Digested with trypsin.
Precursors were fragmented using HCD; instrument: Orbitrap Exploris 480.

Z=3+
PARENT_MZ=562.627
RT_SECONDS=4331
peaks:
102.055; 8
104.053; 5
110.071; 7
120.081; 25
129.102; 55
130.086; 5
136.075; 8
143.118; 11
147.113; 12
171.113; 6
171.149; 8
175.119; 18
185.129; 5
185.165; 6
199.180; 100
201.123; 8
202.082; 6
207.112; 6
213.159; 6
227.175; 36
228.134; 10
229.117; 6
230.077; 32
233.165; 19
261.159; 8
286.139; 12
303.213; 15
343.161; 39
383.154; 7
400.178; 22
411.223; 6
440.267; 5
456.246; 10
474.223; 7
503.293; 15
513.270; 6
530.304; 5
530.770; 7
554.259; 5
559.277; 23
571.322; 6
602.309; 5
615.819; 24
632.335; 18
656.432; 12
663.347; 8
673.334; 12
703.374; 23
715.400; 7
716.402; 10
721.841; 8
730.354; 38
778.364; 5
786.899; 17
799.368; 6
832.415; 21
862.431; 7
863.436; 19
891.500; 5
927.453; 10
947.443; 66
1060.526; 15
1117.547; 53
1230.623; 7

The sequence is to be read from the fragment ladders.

The 3+ precursor at m/z 562.627 corresponds to a neutral mass of 1684.859 Da.

y ladder from the C-terminus, baseline water + proton = 19.018:
y1 175.119: +156.101 = R
y2 303.213: +128.094 = K
y4 503.293: +200.080 = a gap consistent with A + E
y5 632.335: +129.042 = E
y6 703.374: +71.039 = A
y7 832.415: +129.041 = E
y8 947.443: +115.028 = D
y9 1060.526: +113.083 = L/I
y10 1117.547: +57.021 = G
y11 1230.623: +113.076 = L/I
Beyond the last y ion, up to the whole peptide (MH+): 455.24 = residues not identified by this step

Series: b; read from: N-terminus; start: a proton (1.007):
b2 227.175: +226.168 = possibly L/I + L/I
b4 456.246: +229.071 = a gap consistent with D + N

Combined: <gap 226.168><gap 229.071>LGLDEAE<gap 200.080>KR. These steps give only the mass of each gap. Read L as L or I.

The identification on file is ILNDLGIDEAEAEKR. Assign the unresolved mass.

226.168 = IL (calculated 226.168)
229.071 = ND (calculated 229.070)
200.080 = AE (calculated 200.080)
Its calculated mass is 1684.863 Da, and the precursor gives 1684.859.

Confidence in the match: 0.99
Matched peaks: immonium E at 102.055, int LG-CO at 143.118, int LG at 171.113, y1 at 175.119, a2 at 199.180, int DL-CO at 201.123, int ND-CO at 202.082, b2 at 227.175, int LN at 228.134, int DL at 229.117, int ND at 230.077, int DLG at 286.139, y2 at 303.213, int LND at 343.161, b4 at 456.246, y8++ at 474.223, y4 at 503.293, y9++ at 530.770, y10++ at 559.277, y11++ at 615.819, y5 at 632.335, y12++ at 673.334, y6 at 703.374, y13-NH3++ at 721.841, y13++ at 730.354, y14++ at 786.899, y7 at 832.415, y8 at 947.443, y9 at 1060.526, y10 at 1117.547, y11 at 1230.623